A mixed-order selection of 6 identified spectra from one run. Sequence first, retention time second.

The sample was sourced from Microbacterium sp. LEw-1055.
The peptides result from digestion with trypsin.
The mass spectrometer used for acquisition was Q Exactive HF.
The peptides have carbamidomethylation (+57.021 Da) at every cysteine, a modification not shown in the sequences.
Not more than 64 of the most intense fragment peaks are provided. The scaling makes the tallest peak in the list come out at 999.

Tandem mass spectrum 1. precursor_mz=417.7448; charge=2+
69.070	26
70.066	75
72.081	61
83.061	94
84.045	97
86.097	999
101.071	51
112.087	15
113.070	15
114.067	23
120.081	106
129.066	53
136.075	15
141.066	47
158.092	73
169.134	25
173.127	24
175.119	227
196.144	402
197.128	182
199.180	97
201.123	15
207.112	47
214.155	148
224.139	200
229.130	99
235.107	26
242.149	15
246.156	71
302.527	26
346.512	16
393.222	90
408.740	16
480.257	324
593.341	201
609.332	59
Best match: QLISFAR
How sure: 99%
Runners-up: none close
Fragment assignments:
84.05	Imm-Q-NH3
86.10	Imm-L/I
101.07	a1
112.09	Imm-R-NH3
120.08	Imm-F
158.09	y1-NH3
173.13	internal IS-CO
175.12	y1
201.12	internal IS
207.11	internal SF-CO
214.16	a2
224.14	b2-H2O
229.13	y2-NH3
235.11	internal SF
242.15	b2
246.16	y2
393.22	y3
408.74	prec-H2O++
480.26	y4
593.34	y5
Recorded at 52.9 min

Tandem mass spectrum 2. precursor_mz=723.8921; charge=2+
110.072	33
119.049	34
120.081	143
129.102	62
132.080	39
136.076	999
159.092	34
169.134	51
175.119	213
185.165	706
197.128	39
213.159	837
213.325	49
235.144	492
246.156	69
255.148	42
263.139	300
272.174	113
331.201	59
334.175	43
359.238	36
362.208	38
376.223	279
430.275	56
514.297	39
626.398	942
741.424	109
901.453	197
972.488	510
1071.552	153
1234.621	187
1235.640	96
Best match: IVYVACDPVALAR
How sure: 99%
Runners-up: none close
Fragment assignments:
136.08	Imm-Y
169.13	internal PV-CO
175.12	y1
185.17	a2
197.13	internal PV
213.16	b2
235.14	internal VY-CO
246.16	y2
263.14	internal VY
334.18	internal YVA
359.24	y3
362.21	y7-H2O++
376.22	b3
430.28	y4
626.40	y6
741.42	y7
901.45	y8
972.49	y9
1071.55	y10
1234.62	y11
Recorded at 72.0 min

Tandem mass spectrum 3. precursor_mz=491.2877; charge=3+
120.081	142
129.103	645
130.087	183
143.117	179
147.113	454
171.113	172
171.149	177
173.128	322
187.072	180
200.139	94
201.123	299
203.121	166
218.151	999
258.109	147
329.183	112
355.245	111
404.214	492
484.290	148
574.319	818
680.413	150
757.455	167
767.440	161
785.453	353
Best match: VVRELTSLGLGEAK
How sure: 99%
Runners-up: none close
Fragment assignments:
129.10	y1-H2O
130.09	y1-NH3
143.12	internal LG-CO
147.11	y1
171.11	internal LG
171.15	a2
187.07	internal GE
200.14	y2-H2O
201.12	y2-NH3
218.15	y2
258.11	internal GEA
329.18	y3-H2O
355.25	b3
404.21	y4
484.29	b4
574.32	y6
680.41	b6-H2O
757.46	a7
767.44	b7-H2O
785.45	b7
Recorded at 55.2 min

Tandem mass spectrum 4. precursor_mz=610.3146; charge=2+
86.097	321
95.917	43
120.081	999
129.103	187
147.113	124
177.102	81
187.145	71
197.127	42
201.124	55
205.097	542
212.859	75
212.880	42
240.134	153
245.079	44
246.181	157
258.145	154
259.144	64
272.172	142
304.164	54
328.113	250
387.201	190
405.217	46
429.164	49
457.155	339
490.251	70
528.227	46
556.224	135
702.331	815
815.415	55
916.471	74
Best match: FGVTIPDDEVK
How sure: 99%
Runners-up: none close
Fragment assignments:
86.10	Imm-L/I
120.08	Imm-F
129.10	y1-H2O
147.11	y1
177.10	a2
201.12	internal VT
205.10	b2
240.13	internal GVT-H2O
245.08	internal DE
246.18	y2
258.15	internal GVT
304.16	b3
328.11	internal PDD
387.20	b4-H2O
405.22	b4
457.16	internal PDDE
490.25	y4
556.22	internal PDDEV
702.33	y6
815.42	y7
916.47	y8
Recorded at 64.9 min

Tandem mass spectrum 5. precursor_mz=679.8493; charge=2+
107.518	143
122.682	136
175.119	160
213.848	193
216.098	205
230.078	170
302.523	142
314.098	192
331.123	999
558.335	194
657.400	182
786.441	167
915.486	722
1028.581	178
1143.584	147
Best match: TNDIEEVGKTPR
How sure: 99%
Runners-up: none close
Fragment assignments:
175.12	y1
216.10	b2
230.08	internal ND
314.10	b3-NH3
331.12	b3
558.34	y5
657.40	y6
786.44	y7
915.49	y8
1028.58	y9
1143.58	y10
Recorded at 23.8 min

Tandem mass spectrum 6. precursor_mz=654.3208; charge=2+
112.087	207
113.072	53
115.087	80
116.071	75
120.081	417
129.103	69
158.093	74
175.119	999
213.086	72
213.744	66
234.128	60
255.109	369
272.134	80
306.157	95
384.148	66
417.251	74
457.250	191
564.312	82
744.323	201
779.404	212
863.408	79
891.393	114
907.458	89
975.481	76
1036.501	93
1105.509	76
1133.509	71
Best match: DREQSQFLER
How sure: 99%
Runners-up: none close
Fragment assignments:
112.09	Imm-R-NH3
120.08	Imm-F
158.09	y1-NH3
175.12	y1
255.11	b2-NH3
272.13	b2
384.15	b3-NH3
417.25	y3
564.31	y4
744.32	b6
779.40	y6
891.39	b7
907.46	y7
1036.50	y8
1133.51	b9
Recorded at 28.3 min